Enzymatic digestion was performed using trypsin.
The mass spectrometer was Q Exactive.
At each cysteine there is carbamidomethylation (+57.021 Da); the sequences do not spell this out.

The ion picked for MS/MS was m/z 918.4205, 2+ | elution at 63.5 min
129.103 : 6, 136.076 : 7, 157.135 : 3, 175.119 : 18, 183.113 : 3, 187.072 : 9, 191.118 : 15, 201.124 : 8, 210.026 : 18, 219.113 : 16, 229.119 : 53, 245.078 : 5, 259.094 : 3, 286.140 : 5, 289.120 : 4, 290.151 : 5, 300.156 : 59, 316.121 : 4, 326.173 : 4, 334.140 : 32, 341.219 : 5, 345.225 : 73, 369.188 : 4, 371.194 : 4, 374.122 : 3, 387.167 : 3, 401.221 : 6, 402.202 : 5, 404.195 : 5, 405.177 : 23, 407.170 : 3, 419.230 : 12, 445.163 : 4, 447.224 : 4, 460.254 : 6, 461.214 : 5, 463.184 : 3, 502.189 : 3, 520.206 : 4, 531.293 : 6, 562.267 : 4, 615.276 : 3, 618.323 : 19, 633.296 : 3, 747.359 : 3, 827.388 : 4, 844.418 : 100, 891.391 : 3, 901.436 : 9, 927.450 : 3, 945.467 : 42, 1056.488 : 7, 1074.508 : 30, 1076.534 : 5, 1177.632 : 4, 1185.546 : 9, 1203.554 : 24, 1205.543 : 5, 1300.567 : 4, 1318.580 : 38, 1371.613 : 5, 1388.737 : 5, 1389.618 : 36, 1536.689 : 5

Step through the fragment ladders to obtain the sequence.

Precursor m/z = 918.4205, charge = 2+, neutral mass = 1834.826 Da.

y ions read from the C-terminal end; the starting point is water plus a proton (19.018):
y1 175.119: +156.101 = R
y3 345.225: +170.106 = possibly A + V, or G + L/I
y4 460.254: +115.029 = D
y5 531.293: +71.039 = A
y6 618.323: +87.030 = S
y7 747.359: +129.036 = E
y8 844.418: +97.059 = P
y9 945.467: +101.049 = T
y10 1074.508: +129.041 = E
y11 1203.554: +129.046 = E
y12 1318.580: +115.026 = D
y13 1389.618: +71.038 = A
y14 1536.689: +147.071 = F
Delta mass, final y ion to intact peptide (MH+): 299.14 = possibly L/I + W

b ions: N-terminus first, starting mass one proton (1.007):
b2 229.119: +228.112 = possibly D + L/I, or E + V, or M + P
b3 300.156: +71.037 = A
b4 447.224: +147.068 = F
b? 633.296: +186.072 = possibly W, or A + D, or E + G

The steps fix [228.112]AFADEETPESAD[170.106]R, where a mass stands for residues that they leave open.

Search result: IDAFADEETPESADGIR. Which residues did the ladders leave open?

228.112: ID, 228.111 by calculation
170.106: GI, 170.106 by calculation
Peptide mass: 1834.822 Da (calculated).

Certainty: confident, 99%
Fragment ions: 175.12 is y(1), 345.23 is y(3), 460.25 is y(4), 531.29 is y(5), 618.32 is y(6), 747.36 is y(7), 844.42 is y(8), 945.47 is y(9), 1074.51 is y(10), 1203.55 is y(11), 1318.58 is y(12), 1389.62 is y(13), 1536.69 is y(14), 229.12 is b(2), 300.16 is b(3), 447.22 is b(4), 633.30 is b(6), 827.39 is y(8)-NH3, 927.45 is y(9)-H2O, 1185.55 is y(11)-H2O, 1300.57 is y(12)-H2O, 1371.61 is y(13)-H2O, 615.28 is b(6)-H2O, 201.12 is a(2), 419.23 is a(4), 187.07 is int DA, 191.12 is int AF-CO, 219.11 is int AF, 245.08 is int DE, 259.09 is int EE, 286.14 is int DGI, 290.15 is int AFA, 334.14 is int DAF, 374.12 is int DEE, 405.18 is int DAFA, 463.18 is int FADE